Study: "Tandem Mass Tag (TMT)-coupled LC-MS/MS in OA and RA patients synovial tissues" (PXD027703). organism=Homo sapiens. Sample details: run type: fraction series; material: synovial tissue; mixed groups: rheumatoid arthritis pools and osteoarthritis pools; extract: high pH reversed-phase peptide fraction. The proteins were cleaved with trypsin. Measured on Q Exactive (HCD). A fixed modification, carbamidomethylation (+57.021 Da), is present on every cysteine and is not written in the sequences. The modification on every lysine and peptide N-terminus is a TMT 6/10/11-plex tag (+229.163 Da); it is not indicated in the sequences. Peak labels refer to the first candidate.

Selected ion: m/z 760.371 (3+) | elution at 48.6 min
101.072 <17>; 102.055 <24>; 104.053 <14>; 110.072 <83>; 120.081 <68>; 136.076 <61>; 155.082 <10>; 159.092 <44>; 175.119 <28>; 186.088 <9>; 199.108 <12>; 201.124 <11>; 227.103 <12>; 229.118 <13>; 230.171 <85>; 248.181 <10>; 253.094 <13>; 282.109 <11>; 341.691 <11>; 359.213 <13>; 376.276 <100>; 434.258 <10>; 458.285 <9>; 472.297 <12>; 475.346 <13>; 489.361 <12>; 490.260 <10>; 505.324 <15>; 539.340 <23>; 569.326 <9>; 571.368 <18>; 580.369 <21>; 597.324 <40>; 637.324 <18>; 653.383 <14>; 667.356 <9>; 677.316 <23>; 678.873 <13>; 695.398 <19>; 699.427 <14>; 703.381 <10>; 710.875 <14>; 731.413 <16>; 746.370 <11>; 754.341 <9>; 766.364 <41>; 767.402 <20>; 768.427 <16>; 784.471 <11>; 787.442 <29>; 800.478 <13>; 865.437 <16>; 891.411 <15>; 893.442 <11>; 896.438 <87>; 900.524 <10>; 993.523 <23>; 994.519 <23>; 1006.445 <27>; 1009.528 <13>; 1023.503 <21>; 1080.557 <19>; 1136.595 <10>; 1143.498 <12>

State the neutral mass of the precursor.
Neutral mass: 2278.091 Da; formula: (m/z − 1.00728) × 3.

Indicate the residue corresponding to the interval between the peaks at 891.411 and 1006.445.
Delta = 115.034; match: aspartate (D) (residue mass 115.027).

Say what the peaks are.
y1 = 175.12, y5 = 677.32, y7 = 891.41, y8 = 1006.45, y9 = 1143.50, b1 = 359.21, b2 = 490.26, b3 = 637.32, b4 = 766.36, b5 = 865.44, b7 = 1023.50, b8 = 1136.60, Q immonium = 101.07, E immonium = 102.06, M immonium = 104.05, H immonium = 110.07, F immonium = 120.08, W immonium = 159.09, intact tag = 230.17

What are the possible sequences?
EMFEVTGLHDVDQGWMR
Est. probability: 90%
Lower-ranked matches: none

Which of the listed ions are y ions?
y1, y5, y7, y8 and y9.

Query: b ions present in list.
b1, b2, b3, b4, b5, b7 and b8.

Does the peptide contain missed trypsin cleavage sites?
None present.

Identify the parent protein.
Chitinase domain-containing protein 1 (CHID1, Q9BWS9), residues 119 to 135.